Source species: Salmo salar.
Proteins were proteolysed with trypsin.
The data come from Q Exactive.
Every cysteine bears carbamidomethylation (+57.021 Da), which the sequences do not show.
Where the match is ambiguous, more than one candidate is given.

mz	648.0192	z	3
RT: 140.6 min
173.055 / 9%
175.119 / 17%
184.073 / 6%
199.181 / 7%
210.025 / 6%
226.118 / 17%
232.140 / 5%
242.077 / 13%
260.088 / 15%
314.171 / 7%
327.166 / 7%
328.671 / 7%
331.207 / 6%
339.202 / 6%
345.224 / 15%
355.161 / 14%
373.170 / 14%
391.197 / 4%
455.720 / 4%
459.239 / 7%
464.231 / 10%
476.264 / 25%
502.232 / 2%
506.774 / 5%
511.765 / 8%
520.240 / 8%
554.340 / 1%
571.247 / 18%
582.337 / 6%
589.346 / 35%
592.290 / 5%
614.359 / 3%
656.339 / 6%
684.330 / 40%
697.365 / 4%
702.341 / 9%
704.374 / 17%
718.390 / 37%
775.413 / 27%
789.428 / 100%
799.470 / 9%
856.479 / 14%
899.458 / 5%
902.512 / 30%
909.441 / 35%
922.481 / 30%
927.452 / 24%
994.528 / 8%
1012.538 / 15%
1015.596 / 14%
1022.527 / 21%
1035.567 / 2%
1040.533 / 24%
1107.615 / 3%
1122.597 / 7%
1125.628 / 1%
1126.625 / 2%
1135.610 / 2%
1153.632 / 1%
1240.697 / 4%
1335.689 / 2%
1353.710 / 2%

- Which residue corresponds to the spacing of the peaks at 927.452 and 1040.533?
  The interval measures 113.081 and matches leucine or isoleucine (L/I), residue mass 113.084.

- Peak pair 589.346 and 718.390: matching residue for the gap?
  Gap of 129.044 observed, consistent with residue mass 129.043 for glutamate (E).

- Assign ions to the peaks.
  y1 (175.119), y3 (345.224), y4 (476.264), y5 (589.346), y6 (718.390), y7 (789.428), y8 (902.512), y9 (1015.596), y11 (1240.697), y15^2+ (856.479), b6 (702.341), b8 (927.452), b8^2+ (464.231), b9 (1040.533), b12 (1353.710), y4-NH3 (459.239), y10-NH3 (1126.625), b5-H2O (571.247), b6-H2O (684.330), b7-H2O^2+ (391.197), b8-H2O (909.441), b8-NH3^2+ (455.720), b9-H2O (1022.527), b9-H2O^2+ (511.765), b10-H2O (1135.610), b12-H2O (1335.689), a8 (899.458), a9 (1012.538), int PQ (226.118), int IAE (314.171), int IPQ (339.202)

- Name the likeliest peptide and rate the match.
  ETDSRIPQLIAEIMGLR - 0.99

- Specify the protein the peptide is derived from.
  Leucine-rich repeat-containing protein DDB_G0290503 isoform X1 (LOC106569441, A0ABM3CUI0), residues 960 to 976.

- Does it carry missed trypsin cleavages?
  Missed sites: 1, after R5.